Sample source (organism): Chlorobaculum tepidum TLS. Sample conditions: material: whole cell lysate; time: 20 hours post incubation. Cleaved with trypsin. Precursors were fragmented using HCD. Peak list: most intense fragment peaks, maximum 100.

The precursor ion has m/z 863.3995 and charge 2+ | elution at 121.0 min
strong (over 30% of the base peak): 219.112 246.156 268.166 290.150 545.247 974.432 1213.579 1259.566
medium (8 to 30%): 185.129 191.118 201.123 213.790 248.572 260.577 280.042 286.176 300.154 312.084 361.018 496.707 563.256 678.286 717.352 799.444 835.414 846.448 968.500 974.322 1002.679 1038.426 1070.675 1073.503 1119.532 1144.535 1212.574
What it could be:
1. FAALDAVM[+15.9949]NVDW[+15.9949]DAR - 75%
Peak identities: 185.129 (AL internal), 191.118 (a2), 219.112 (b2), 246.156 (y2), 290.150 (b3), 300.154 (ALD internal), 545.247 (y4-H2O), 563.256 (y4), 678.286 (y5), 974.432 (y8-CH4SO), 1038.426 (y8), 1073.503 (y9-CH4SO), 1144.535 (y10-CH4SO), 1259.566 (y11-CH4SO)